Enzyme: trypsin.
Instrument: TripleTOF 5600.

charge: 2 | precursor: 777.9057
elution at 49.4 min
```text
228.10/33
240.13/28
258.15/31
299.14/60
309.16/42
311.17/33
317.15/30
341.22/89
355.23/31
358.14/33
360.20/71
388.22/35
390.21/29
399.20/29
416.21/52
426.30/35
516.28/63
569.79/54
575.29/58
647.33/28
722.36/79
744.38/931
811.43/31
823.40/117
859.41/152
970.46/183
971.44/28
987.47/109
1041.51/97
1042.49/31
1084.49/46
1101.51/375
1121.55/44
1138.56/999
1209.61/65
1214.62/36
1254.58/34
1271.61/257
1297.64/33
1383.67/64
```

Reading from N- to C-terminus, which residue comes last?
R (arginine).

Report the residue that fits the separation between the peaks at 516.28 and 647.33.
The gap amounts to 131.05; the matching residue is methionine (M) at residue mass 131.04.

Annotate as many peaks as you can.
b4 341.22
internal AIGI 355.23
internal NQD 358.14
y3 360.20
y5 516.28
y6 647.33
y7 744.38
b8 811.43
y8 859.41
y9 987.47
y10-NH3 1084.49
y10 1101.51
y12-NH3 1254.58
y12 1271.61

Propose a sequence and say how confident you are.
VAIGINQDPMGVQGR (high)

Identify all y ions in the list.
y3, y5, y6, y7, y8, y9, y10 and y12.